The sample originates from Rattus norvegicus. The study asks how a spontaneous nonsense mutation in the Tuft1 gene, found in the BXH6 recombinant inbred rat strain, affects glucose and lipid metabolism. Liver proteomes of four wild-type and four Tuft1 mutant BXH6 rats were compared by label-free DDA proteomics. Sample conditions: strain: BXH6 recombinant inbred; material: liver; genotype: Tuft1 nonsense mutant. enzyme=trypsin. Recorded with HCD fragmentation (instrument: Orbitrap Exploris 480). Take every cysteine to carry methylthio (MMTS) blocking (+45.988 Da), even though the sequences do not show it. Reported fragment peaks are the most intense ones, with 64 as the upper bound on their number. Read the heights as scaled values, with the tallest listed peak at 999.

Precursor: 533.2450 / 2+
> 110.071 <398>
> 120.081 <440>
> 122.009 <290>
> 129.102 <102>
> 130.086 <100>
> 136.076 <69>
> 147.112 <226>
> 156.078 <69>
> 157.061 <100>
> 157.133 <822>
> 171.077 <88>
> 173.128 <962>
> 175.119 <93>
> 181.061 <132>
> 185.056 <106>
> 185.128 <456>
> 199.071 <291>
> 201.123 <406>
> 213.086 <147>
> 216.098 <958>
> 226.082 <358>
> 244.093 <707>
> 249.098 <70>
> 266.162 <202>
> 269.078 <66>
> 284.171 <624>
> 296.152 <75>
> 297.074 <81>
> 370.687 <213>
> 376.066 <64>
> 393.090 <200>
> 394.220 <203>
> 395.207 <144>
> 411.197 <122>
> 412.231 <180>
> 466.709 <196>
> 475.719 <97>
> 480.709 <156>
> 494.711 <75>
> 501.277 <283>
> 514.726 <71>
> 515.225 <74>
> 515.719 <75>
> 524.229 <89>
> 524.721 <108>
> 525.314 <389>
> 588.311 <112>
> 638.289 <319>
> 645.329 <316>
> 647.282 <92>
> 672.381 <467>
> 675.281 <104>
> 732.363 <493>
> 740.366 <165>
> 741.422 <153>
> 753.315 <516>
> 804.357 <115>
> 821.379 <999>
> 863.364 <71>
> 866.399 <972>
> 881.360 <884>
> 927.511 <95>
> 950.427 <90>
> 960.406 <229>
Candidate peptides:
* ALCSGSPTQR (0.99)
Mods: only the fixed ones
Calculated monoisotopic mass: 1064.4743 Da
Explained intensity: 20%
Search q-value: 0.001
Protein match: Thymidine phosphorylase (Tymp, Q5FVR2)
Location: 352-361
Organism: Rattus norvegicus
Order not shown by the fragments: A1-L2, P7-Q9
Annotated peaks: 157.133: a2+, 175.119: y1+, 185.128: b2+, 501.277: y4+, 588.311: y5+, 645.329: y6+, 732.363: y7+, 881.360: y8+